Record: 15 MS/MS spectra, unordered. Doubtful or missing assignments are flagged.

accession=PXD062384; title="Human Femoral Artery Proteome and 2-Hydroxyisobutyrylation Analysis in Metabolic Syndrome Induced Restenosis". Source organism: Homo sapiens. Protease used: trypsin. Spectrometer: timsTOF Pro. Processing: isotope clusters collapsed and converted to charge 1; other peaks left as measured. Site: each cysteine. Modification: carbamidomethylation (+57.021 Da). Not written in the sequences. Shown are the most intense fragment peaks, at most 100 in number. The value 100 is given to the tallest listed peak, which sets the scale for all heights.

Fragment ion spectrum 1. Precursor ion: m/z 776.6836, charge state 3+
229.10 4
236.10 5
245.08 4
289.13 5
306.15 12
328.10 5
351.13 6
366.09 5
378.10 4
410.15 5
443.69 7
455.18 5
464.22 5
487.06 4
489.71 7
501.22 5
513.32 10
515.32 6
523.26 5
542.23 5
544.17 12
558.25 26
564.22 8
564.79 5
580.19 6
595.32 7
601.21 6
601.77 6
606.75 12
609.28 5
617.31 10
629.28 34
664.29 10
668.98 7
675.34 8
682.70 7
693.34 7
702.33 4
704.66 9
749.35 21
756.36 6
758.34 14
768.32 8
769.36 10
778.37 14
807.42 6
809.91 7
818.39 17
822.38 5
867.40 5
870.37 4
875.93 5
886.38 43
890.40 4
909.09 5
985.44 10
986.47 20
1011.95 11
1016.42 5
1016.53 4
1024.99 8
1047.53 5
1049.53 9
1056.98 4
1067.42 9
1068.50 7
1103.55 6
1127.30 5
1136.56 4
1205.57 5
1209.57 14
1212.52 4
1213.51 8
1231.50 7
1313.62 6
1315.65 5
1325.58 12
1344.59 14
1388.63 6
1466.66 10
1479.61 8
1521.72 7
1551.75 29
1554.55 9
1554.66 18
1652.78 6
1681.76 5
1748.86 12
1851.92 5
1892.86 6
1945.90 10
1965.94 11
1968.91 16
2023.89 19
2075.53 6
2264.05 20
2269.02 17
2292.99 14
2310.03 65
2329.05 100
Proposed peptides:
1. ESM[Oxidation]DTINHASQLVEQAHDMR (prob. 0.90)
Molecular formula: C93H150N30O36S2 | Calculated monoisotopic mass: 2327.0270 Da | Organism: Homo sapiens | Residues the ladder does not order: E1-S2, M3-T5, H8-A9, S10-L12, E14-Q15, H17-D18, M19-R20
Fragment ions:
y4 558.25
y5 629.28
y7 886.38
y7++ 443.69
y8 985.44
y11 1313.62
y13 1521.72
y14++ 818.39
y15 1748.86
y18+++ 704.66
b5 580.19
b18++ 1011.95
y10-NH3 1209.57
b11-H2O++ 606.75
b12-H2O 1325.58
b14-NH3 1554.66
b15-H2O 1681.76

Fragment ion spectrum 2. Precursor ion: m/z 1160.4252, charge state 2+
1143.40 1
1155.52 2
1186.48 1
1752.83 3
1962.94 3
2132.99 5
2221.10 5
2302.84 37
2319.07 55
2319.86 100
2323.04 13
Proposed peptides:
1. QWECDGENDCHDQSDEAPK (prob. 0.60)
Fragment ions:
y10 1186.48
parent 2319.86

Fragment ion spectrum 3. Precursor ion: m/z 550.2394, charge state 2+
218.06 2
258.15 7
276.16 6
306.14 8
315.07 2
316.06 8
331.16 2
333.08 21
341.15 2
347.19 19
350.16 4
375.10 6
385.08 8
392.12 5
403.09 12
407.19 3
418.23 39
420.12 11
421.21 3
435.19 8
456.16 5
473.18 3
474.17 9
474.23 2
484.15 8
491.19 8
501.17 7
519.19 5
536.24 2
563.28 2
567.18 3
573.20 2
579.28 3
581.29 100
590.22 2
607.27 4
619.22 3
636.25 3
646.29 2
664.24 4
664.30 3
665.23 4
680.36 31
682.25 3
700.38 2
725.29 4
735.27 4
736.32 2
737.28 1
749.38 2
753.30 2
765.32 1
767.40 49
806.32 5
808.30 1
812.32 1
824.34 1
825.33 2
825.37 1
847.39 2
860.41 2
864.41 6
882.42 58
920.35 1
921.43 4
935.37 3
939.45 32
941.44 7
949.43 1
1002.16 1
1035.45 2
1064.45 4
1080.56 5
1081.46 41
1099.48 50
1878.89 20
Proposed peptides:
1. CGDSVYAAEK (prob. 0.99)
Molecular formula: C45H70N12O18S | Calculated monoisotopic mass: 1098.4652 Da | Organism: Homo sapiens | Residues the ladder does not order: E9-K10
Fragment ions:
y2 276.16
y3 347.19
y4 418.23
y5 581.29
y6 680.36
y7 767.40
y8 882.42
y9 939.45
b2 218.06
b3 333.08
b4 420.12
b5 519.19
b6 682.25
b7 753.30
y2-H2O 258.15
y5-H2O 563.28
y7-H2O 749.38
y8-H2O 864.41
y9-H2O 921.43
b3-H2O 315.07
b5-H2O 501.17
b6-H2O 664.24
b7-H2O 735.27
b8-H2O 806.32
b9-H2O 935.37
a5 491.19
a7 725.29
parent 1099.48
internal-YAA 306.14
internal-SVYA 421.21
internal-YAAE 435.19

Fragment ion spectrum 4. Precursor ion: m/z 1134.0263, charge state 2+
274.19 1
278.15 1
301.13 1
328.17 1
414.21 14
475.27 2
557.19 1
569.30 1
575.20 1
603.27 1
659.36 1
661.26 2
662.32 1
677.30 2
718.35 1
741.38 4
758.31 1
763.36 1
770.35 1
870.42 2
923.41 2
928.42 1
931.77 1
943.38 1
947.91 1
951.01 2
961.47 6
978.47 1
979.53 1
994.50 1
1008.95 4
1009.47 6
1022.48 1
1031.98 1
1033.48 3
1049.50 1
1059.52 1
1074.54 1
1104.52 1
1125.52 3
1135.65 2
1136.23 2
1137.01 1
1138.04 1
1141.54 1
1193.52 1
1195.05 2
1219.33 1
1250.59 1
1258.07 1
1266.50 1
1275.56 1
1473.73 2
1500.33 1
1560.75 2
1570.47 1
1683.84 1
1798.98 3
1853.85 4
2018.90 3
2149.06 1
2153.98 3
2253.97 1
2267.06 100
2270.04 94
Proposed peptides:
1. LHYPMVEYCIPTTSGEDVR (prob. 0.90)
Molecular formula: C99H151N25O32S2 | Calculated monoisotopic mass: 2266.0398 Da | Organism: Homo sapiens | Residues the ladder does not order: P4-V6, P11-T12, T13-D17, V18-R19
Fragment ions:
y2 274.19
y7 763.36
y9 961.47
y10 1074.54
y16 1853.85
y17++ 1008.95
y18 2153.98
b3 414.21
b6 741.38
b7 870.42
b8 1033.48
b9 1193.52
parent-NH3++ 1125.52
parent 2267.06

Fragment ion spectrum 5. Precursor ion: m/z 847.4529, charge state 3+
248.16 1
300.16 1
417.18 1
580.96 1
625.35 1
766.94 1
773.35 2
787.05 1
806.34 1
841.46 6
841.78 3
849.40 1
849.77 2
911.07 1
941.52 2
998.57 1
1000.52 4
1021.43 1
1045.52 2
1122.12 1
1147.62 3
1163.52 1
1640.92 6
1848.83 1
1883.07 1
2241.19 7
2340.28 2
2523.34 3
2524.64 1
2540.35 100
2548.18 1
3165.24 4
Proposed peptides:
1. EAVMDINKPGPLFKPENGLLETK (prob. 0.90)
Molecular formula: C114H186N28O35S | Calculated monoisotopic mass: 2539.3356 Da | Organism: Homo sapiens | Residues the ladder does not order: E1-A2, M4-I6, K8-K14, P15-E21, T22-K23
Fragment ions:
y2 248.16
y9 1000.52
y17++ 941.52
y20 2241.19
y21 2340.28
b3 300.16
b7 773.35
parent-H2O+++ 841.46
parent-NH3+++ 841.78
parent 2540.35

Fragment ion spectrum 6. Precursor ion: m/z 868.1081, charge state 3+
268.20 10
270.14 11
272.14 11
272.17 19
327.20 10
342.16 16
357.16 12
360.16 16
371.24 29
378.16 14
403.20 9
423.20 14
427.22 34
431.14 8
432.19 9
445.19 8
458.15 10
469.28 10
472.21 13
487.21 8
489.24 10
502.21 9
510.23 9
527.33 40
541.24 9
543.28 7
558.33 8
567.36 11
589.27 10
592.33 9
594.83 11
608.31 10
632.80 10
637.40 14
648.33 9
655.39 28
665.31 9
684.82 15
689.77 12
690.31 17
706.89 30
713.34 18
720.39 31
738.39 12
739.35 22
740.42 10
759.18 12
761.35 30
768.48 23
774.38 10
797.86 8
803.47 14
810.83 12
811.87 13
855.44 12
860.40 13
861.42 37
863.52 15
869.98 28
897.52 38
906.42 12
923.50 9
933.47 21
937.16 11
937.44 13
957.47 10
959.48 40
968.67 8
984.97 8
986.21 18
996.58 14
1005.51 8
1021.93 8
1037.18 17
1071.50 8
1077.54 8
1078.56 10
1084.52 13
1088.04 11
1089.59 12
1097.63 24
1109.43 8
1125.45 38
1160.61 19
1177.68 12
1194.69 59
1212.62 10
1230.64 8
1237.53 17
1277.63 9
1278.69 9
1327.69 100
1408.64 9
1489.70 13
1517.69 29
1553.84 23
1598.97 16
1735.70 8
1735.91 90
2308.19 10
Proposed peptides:
1. AVPPNNSNAAEDDLPTVELQGVVPR (prob. 0.90)
Molecular formula: C111H180N32O40 | Calculated monoisotopic mass: 2601.3035 Da | Organism: Homo sapiens | Residues the ladder does not order: A1-N6, S7-L14, G21-V22, P24-R25
Fragment ions:
y2 272.17
y3 371.24
y5 527.33
y6 655.39
y7 768.48
y8 897.52
y9 996.58
y10 1097.63
y11 1194.69
y19++ 1005.51
b14 1408.64

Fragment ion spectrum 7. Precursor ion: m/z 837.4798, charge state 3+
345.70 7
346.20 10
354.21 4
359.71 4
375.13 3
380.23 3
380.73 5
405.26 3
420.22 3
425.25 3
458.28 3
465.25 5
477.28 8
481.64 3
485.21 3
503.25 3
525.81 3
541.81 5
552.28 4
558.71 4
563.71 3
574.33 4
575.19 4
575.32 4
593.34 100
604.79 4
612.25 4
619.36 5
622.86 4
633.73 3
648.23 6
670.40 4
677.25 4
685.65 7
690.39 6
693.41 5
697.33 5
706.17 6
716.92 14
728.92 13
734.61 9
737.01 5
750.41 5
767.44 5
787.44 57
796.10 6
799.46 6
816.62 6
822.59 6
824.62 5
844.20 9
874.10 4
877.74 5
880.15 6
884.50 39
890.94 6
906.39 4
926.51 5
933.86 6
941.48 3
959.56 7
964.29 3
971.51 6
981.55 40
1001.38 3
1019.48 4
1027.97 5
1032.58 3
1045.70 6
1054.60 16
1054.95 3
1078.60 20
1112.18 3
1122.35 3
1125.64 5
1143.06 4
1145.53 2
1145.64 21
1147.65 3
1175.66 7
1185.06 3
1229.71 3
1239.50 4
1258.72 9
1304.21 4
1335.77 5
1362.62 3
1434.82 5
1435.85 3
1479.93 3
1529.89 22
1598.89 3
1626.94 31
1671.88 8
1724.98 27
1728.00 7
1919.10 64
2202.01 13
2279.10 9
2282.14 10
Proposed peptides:
1. SSKQVSQPALVIPPQPPTTGPPRK (prob. 0.60)
Fragment ions:
y10 1078.60
y11 1175.66
y13++ 693.41
b11 1125.64
b13 1335.77
b14++ 716.92

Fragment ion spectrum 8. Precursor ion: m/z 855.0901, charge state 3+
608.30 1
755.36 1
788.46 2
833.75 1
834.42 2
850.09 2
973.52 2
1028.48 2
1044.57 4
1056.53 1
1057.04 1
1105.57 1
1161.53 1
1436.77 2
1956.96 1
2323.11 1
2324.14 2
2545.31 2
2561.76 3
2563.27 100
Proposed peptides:
1. [Gln->pyro-Glu]-QKPDGVFQEDAPVIHQEM[Oxidation]IGGLR (prob. 0.60)
Fragment ions:
y9 1056.53
y13 1436.77
y21 2324.14
b6 608.30
b7 755.36
parent 2563.27

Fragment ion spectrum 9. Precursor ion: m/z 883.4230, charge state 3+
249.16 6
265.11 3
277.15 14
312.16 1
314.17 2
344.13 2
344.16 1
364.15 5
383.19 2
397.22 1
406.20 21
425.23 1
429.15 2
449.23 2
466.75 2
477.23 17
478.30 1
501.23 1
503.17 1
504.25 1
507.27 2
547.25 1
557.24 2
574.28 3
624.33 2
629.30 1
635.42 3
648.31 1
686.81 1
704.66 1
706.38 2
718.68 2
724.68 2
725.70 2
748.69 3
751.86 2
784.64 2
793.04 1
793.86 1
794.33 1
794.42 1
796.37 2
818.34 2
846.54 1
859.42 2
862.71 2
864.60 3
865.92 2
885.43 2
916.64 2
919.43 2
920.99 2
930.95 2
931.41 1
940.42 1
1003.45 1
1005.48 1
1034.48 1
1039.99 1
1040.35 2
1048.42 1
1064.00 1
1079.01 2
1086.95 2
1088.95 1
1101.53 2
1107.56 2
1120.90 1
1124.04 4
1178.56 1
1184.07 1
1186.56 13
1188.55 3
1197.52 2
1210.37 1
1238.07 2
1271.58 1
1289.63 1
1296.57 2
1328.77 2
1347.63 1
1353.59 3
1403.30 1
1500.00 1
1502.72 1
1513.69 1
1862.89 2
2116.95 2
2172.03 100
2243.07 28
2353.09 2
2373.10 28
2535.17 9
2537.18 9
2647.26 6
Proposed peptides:
1. IYEAPDVMNLSQWSLQHEISCK (prob. 0.90)
Molecular formula: C116H178N30O37S2 | Calculated monoisotopic mass: 2647.2411 Da | Organism: Homo sapiens | Residues the ladder does not order: D6-V7, N9-L10, S11-W13, S14-E18, I19-K22
Fragment ions:
y4 507.27
y9 1101.53
y12 1502.72
y12++ 751.86
y15++ 930.95
y18 2172.03
y19 2243.07
y20++ 1186.56
y21 2535.17
b2 277.15
b3 406.20
b4 477.23
b5 574.28
b8 919.43
a2 249.16
internal-PDV 312.16
internal-YEA 364.15
internal-PDVMN 557.24

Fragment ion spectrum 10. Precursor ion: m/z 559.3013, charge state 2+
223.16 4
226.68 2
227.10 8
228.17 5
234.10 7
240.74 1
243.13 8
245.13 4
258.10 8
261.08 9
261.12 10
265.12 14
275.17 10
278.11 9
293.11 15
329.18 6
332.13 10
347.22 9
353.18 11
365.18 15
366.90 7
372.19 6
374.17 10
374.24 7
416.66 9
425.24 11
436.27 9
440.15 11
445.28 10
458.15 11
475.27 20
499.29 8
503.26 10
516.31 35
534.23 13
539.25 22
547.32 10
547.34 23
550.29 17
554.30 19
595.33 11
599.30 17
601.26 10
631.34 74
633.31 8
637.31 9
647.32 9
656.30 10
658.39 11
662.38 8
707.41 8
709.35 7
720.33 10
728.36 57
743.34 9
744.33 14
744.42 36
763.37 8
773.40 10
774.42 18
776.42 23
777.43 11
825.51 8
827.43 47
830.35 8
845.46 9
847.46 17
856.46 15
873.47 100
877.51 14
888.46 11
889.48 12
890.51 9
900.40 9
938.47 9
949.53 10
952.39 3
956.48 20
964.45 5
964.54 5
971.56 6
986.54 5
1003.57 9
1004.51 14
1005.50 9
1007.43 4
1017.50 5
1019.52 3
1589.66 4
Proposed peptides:
1. LMELDAAVQK (prob. 0.99)
Molecular formula: C48H84N12O16S | Calculated monoisotopic mass: 1116.5849 Da | Organism: Homo sapiens | Residues the ladder does not order: Q9-K10
Fragment ions:
y2 275.17
y3 374.24
y4 445.28
y5 516.31
y6 631.34
y7 744.42
y8 873.47
y9 1004.51
b2 245.13
b3 374.17
y5-NH3 499.29
parent-H2O++ 550.29

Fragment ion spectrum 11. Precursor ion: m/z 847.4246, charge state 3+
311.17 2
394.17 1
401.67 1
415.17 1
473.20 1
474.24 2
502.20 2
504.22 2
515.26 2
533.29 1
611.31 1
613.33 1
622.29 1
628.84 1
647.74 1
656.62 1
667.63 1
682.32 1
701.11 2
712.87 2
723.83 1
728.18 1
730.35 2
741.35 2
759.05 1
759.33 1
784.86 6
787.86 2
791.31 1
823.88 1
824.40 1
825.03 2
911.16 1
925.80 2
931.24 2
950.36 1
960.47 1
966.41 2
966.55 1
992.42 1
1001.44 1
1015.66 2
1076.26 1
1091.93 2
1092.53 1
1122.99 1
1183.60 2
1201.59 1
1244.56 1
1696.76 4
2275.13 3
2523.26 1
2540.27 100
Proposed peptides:
1. HKENLQHTQAEEEAHLLTQQR (prob. 0.60)
Fragment ions:
y8 966.55
y12++ 712.87
y19 2275.13
y19+++ 759.05
b13++ 787.86
b20++ 1183.60
y4-NH3 515.26
parent 2540.27

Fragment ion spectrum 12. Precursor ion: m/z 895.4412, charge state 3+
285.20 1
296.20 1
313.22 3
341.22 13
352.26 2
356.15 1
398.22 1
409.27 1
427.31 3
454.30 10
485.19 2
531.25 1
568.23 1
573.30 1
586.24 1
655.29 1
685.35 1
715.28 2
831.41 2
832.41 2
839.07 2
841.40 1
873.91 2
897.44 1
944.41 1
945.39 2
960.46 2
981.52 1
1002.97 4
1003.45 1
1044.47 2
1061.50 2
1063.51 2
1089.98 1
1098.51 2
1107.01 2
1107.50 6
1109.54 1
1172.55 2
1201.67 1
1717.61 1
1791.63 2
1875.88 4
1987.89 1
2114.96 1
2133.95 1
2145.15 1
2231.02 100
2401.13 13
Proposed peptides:
1. GLLGLPEEETELDNLTEFNTAHNK (prob. 0.90)
Molecular formula: C116H182N30O43 | Calculated monoisotopic mass: 2683.2977 Da | Organism: Homo sapiens | Residues the ladder does not order: G1-L3, T10-L15, F18-A21, H22-K24
Fragment ions:
y3 398.22
y7 831.41
y8 960.46
y9 1061.50
y9++ 531.25
y15++ 873.91
y16 1875.88
y17++ 1002.97
y18 2133.95
y19 2231.02
y20++ 1172.55
y21 2401.13
b4 341.22
b5 454.30
y9-NH3 1044.47
y17-NH3 1987.89
y19-H2O++ 1107.01
y19-NH3++ 1107.50
internal-PEE 356.15
internal-PEEE 485.19
internal-PEEET 586.24
internal-PEEETE 715.28

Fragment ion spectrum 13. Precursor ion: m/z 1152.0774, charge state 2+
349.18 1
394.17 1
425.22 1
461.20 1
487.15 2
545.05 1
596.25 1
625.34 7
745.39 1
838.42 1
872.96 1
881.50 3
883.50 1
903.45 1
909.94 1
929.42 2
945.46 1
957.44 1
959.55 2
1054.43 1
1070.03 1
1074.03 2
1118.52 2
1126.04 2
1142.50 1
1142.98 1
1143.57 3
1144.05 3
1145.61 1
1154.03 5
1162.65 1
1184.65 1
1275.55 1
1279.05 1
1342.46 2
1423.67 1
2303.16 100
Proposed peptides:
1. ASQSVSSNLAWYQQKPGQAPR (prob. 0.60)
Fragment ions:
y6 625.34
y8 881.50
b10 945.46
parent-NH3++ 1143.57
parent 2303.16

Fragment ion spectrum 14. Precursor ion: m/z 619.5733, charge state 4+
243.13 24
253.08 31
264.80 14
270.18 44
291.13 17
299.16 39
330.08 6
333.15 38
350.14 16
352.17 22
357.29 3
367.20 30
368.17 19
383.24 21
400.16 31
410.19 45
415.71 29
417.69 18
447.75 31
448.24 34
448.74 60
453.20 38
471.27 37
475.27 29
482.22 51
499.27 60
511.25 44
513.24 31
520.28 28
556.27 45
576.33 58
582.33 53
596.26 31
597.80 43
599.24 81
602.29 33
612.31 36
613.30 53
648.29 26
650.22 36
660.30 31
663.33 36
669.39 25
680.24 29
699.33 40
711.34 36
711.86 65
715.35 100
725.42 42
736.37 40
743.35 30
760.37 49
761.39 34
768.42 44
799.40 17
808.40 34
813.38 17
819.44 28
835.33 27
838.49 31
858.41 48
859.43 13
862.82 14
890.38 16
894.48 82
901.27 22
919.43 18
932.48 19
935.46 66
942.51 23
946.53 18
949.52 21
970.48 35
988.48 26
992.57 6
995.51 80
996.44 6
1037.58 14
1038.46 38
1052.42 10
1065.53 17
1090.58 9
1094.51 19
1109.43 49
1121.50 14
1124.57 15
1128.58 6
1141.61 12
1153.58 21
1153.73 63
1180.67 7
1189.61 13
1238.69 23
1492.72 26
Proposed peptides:
1. LFHTNFYDTVGTIQLINDHVK (prob. 0.90)
Molecular formula: C114H171N29O33 | Calculated monoisotopic mass: 2474.2594 Da | Organism: Homo sapiens | Residues the ladder does not order: L1-T4, Y7-D8, T9-G11, T12-Q14, N17-D18, H19-K21
Fragment ions:
y3 383.24
y5 612.31
y7 838.49
y10 1180.67
b4 499.27
b5 613.30
b6 760.37
b8 1038.46
b16++ 932.48
y8-NH3 949.52
y10-NH3++ 582.33
y14-NH3++ 768.42
b6-NH3 743.35
b9-H2O 1121.50
b13-NH3 1492.72
a4 471.27

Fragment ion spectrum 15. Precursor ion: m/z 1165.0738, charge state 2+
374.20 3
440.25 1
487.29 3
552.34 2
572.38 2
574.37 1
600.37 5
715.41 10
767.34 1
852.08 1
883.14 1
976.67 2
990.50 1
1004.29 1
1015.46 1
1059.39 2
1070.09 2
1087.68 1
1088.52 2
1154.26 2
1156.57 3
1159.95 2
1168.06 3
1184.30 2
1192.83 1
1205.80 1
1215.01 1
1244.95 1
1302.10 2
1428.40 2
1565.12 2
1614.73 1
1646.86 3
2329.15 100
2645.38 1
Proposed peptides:
1. YPLIIDPSGQATEFIMNEYK (prob. 0.60)
Fragment ions:
y14 1614.73
b3 374.20
b4 487.29
b5 600.37
b6 715.41
a5 572.38
parent-NH3++ 1156.57